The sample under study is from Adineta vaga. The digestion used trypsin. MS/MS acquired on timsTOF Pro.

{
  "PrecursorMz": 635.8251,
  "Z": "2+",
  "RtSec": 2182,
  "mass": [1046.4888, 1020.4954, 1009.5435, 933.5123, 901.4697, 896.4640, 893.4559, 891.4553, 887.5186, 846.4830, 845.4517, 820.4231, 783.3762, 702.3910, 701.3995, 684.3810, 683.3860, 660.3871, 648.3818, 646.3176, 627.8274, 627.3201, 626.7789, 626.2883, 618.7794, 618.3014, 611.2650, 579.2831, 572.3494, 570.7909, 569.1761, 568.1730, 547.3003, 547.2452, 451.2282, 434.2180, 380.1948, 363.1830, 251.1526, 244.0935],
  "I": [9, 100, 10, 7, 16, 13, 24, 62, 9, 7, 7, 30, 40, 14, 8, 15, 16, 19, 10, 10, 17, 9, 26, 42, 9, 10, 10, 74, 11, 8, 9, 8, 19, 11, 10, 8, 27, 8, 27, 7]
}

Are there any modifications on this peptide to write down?
Yes. To report: carbamidomethylation on C5.

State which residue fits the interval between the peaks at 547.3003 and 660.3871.
The spacing comes out at 113.0868. That corresponds to leucine or isoleucine (L/I), residue mass 113.0841.

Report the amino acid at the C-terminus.
R, arginine.

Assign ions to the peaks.
363.1830: y3
434.2180: y4
547.3003: y5
660.3871: y6
820.4231: y7
891.4553: y8
1020.4954: y9
579.2831: y10^2
251.1526: b2
380.1948: b3
451.2282: b4
611.2650: b5
627.3201: prec-NH3^2

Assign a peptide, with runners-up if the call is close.
1. LHEAC[Carbamidomethyl]LLAMGR	0.99

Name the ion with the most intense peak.
Assignment for m/z 1020.4954: y9, i.e. the last 9 residues (EACLLAMGR), charge 1+.

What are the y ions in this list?
y3, y4, y5, y6, y7, y8, y9 and y10.